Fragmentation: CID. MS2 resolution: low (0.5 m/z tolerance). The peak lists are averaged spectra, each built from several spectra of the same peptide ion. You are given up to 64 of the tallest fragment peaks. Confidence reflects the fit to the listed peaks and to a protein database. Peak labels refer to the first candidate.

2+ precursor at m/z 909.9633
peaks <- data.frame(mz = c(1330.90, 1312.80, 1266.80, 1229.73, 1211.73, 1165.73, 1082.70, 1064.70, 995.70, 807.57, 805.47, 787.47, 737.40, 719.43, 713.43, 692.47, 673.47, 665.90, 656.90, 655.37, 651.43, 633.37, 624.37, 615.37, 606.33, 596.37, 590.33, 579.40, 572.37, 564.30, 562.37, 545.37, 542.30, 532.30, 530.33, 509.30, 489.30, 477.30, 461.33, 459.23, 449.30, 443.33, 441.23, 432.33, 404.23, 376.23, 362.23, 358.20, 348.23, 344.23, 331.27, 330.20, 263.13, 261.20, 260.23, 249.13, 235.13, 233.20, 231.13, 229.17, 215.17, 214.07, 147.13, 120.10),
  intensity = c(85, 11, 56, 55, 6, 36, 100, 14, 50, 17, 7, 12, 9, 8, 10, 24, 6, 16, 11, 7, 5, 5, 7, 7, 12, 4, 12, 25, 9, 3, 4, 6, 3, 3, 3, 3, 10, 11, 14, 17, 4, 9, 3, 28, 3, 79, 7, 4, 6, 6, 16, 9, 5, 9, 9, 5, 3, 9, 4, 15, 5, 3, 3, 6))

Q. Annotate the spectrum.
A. {"y1 +K": 147.13, "y2 +L": 260.23, "y3 +A": 331.27, "y4 +T": 432.33, "y5 +F": 579.40, "y6 +L": 692.47, "y7 +D": 807.57, "y9 +ST": 995.70, "y10 +S": 1082.70, "y11 +M[+15.9949]": 1229.73, "y11++": 615.37, "y12 +T": 1330.90, "y12++": 665.90, "b2 +LD": 229.17, "b3 +F": 376.23, "b4 +L": 489.30, "b5 +T": 590.33, "b6 +M[+15.9949]": 737.40, "y10-H2O": 1064.70, "y11-H2O": 1211.73, "y11-H2O++": 606.33, "y12-H2O++": 656.90, "y13-H2O++": 713.43, "b3-H2O": 358.20, "b5-H2O": 572.37, "b6-H2O": 719.43, "a3": 348.23, "a4": 461.33, "immonium F": 120.10}

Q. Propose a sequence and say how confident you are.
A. LDFLTM[+15.9949]SSTDLFTALK (confident)

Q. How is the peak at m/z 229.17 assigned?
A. The peak at m/z 229.17 belongs to b2, i.e. the first 2 residues (LD), charge 1+.